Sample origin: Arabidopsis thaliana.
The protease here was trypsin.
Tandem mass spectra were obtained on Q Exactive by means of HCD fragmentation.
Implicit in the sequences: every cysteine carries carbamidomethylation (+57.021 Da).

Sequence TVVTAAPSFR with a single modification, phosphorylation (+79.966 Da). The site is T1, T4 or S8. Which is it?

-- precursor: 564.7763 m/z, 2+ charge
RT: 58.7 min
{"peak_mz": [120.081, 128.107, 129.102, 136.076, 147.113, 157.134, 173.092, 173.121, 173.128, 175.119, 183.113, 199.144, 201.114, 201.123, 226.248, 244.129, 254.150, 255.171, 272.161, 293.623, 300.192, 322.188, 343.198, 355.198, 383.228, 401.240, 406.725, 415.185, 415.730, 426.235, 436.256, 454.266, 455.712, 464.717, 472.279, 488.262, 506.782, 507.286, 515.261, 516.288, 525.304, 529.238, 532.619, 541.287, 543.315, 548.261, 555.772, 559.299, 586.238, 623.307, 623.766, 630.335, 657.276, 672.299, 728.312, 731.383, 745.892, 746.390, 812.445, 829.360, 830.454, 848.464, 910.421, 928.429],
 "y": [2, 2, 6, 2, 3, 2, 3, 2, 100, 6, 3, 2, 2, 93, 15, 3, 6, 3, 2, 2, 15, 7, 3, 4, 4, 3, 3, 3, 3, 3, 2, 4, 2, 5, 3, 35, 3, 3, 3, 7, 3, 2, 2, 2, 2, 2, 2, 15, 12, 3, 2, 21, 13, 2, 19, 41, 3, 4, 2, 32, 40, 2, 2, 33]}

Result: site S8, TVVTAAPS(+79.97)FR. Looking at y(4) at 586.238, y(5) at 657.276 and y(6) at 728.312, the match is with S8, not with T4. b(2) at 201.123, y(7) at 829.360 and y(8) at 928.429: consistent with S8, not with T1.

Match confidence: secure, 99%
Interpreted peaks:
120.081,immonium F
173.092,int. TA
173.128,a(2)
175.119,y(1)
183.113,b(2)-H2O
199.144,int. VV
201.123,b(2)
244.129,int. TAA
254.150,int. VTA-H2O
272.161,int. VTA
300.192,b(3)
322.188,y(2)
343.198,int. VTAA
383.228,b(4)-H2O
401.240,b(4)
415.185,y(7) 2+
415.730,y(8)-H3PO4 2+
454.266,b(5)-H2O
455.712,y(8)-H2O 2+
464.717,y(8) 2+
472.279,b(5)
488.262,y(4)-H3PO4
525.304,b(6)-H2O
543.315,b(6)
555.772,parent-H2O 2+
559.299,y(5)-H3PO4
586.238,y(4)
630.335,y(6)-H3PO4
657.276,y(5)
728.312,y(6)
731.383,y(7)-H3PO4
829.360,y(7)
830.454,y(8)-H3PO4
910.421,y(8)-H2O
928.429,y(8)